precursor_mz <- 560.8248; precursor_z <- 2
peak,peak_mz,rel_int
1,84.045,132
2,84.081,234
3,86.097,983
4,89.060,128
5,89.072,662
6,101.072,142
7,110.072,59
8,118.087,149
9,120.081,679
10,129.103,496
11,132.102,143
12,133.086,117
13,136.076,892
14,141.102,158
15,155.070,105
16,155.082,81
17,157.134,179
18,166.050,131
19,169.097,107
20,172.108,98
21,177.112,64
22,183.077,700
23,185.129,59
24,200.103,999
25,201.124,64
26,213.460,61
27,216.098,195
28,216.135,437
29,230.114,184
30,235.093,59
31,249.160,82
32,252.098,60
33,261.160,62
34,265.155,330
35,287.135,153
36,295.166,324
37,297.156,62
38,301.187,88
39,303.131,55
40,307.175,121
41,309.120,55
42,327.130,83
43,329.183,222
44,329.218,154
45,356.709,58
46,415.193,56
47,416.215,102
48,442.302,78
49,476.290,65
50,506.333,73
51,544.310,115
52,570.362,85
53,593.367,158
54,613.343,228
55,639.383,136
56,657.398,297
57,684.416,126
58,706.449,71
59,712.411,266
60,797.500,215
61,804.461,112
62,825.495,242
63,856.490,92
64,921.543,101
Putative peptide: AQSGAISKIFV (almost certain, 99%)
Modified residues: none | Formula: C51H85N13O15 | Calculated mass: 1119.6288 Da | Precursor mass error: +5.6 ppm | Protein match: Abnormal spindle-like microcephaly-associated protein (ASPM, Q8IZT6) | Precursor neutral mass: 1119.635 Da | Order not shown by the fragments: A1-Q2, G4-A5, K8-I9
Peak annotations:
| m/z | ion |
|---|---|
| 118.087 | y1 +V |
| 265.155 | y2 +F |
| 506.333 | y4 +KI |
| 593.367 | y5 +S |
| 706.449 | y6 +I |
| 921.543 | y9 +SGA |
| 200.103 | b2 +AQ |
| 287.135 | b3 +S |
| 415.193 | b5 +GA |
| 856.490 | b9 |
| 183.077 | b2-NH3 |
| 327.130 | b4-NH3 |
| 172.108 | a2 |
| 216.098 | int SGA |
| 329.183 | int SGAI |
| 329.218 | int ISK |
| 442.302 | int ISKI |
| 476.290 | int SKIF |
| 84.045 | imm Q-NH3 |
| 84.081 | imm K-NH3 |
| 86.097 | imm L/I |
| 101.072 | imm Q |
| 120.081 | imm F |

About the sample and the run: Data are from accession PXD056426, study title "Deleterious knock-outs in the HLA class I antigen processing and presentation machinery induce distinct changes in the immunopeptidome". Origin (species): Homo sapiens. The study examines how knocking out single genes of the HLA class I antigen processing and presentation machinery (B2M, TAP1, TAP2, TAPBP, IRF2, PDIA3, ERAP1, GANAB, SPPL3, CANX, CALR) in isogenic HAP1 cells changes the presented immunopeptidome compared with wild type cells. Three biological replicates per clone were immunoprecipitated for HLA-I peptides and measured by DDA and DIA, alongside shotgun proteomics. The sample: strain: HAP1; material: cultured cells; extract: HLA class I immunopeptides (W6/32 immunoprecipitation). A protease was not used on the sample before the peptides were measured. Spectra were acquired by HCD fragmentation; the instrument was Q Exactive HF.